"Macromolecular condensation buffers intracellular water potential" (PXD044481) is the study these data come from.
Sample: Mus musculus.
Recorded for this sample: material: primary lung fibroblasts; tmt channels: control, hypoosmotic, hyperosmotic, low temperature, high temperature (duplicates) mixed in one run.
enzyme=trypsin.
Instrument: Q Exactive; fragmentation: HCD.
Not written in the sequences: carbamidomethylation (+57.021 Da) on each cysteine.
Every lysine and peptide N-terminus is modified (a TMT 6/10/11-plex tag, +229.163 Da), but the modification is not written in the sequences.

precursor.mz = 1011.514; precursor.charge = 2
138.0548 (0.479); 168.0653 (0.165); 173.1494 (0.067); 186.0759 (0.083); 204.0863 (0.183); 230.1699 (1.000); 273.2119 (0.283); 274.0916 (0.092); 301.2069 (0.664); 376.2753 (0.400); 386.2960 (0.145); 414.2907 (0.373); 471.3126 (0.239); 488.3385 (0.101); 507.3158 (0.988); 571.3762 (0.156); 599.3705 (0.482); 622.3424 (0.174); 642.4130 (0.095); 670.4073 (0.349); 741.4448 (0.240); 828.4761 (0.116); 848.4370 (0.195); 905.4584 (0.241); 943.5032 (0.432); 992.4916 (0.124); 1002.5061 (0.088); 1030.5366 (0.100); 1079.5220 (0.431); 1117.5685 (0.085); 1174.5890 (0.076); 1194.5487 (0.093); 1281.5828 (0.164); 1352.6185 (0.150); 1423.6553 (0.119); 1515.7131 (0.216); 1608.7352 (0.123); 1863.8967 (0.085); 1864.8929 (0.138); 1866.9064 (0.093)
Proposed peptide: ALGQAASDSSGPEDMK (very high, 99%)
PTMs: only the fixed ones | Molecular formula: C78[13C]8H142N20[15N]2O31S | Intensity explained: 85% | Source protein: BOS complex subunit NOMO1 (Nomo1, Q6GQT9) | Observed mass: 2021.013 Da
Peak labels:
230.1699,intact tag
273.2119,a1
301.2069,b1
376.2753,y1
386.2960,a2
414.2907,b2
471.3126,b3
507.3158,y2
571.3762,a4
599.3705,b4
622.3424,y3
642.4130,a5
670.4073,b5
741.4448,b6
828.4761,b7
848.4370,y5
905.4584,y6
943.5032,b8
992.4916,y7
1002.5061,parent-H2O²⁺
1030.5366,b9
1079.5220,y8
1117.5685,b10
1174.5890,b11
1194.5487,y9
1281.5828,y10
1352.6185,y11
1423.6553,y12
1515.7131,b14
1608.7352,y14